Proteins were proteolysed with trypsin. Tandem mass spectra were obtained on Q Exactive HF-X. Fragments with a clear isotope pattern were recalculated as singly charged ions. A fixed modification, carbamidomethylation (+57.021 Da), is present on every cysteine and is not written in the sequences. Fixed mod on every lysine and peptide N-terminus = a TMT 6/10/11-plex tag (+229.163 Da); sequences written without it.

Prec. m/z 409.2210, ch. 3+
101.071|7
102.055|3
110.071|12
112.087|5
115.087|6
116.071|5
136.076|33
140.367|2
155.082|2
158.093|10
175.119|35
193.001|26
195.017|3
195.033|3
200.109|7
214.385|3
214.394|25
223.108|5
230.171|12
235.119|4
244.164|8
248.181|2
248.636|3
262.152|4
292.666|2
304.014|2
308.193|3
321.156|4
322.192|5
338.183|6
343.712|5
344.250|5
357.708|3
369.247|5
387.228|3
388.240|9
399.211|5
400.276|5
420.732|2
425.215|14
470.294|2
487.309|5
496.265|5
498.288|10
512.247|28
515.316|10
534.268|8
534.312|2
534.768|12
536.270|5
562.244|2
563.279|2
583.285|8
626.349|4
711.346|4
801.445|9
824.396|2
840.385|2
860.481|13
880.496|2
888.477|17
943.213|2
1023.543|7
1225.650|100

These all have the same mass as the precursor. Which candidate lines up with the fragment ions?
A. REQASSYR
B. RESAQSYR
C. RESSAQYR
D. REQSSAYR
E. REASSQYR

Option A, REQASSYR.

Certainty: 0.99
Explained peaks: immonium Q = 101.07 | immonium E = 102.06 | immonium R-NH3 = 112.09 | immonium Y = 136.08 | y1-NH3 = 158.09 | y1 = 175.12 | cleaved tag = 230.17 | y2-NH3 = 321.16 | b3^2 = 322.19 | y2 = 338.18 | b4^2 = 357.71 | y3 = 425.22 | b2-NH3 = 498.29 | y4 = 512.25 | b2 = 515.32 | y5 = 583.29 | b3-NH3 = 626.35 | y6 = 711.35 | b5 = 801.45 | y7 = 840.39 | a6 = 860.48 | b6 = 888.48 | p = 1225.65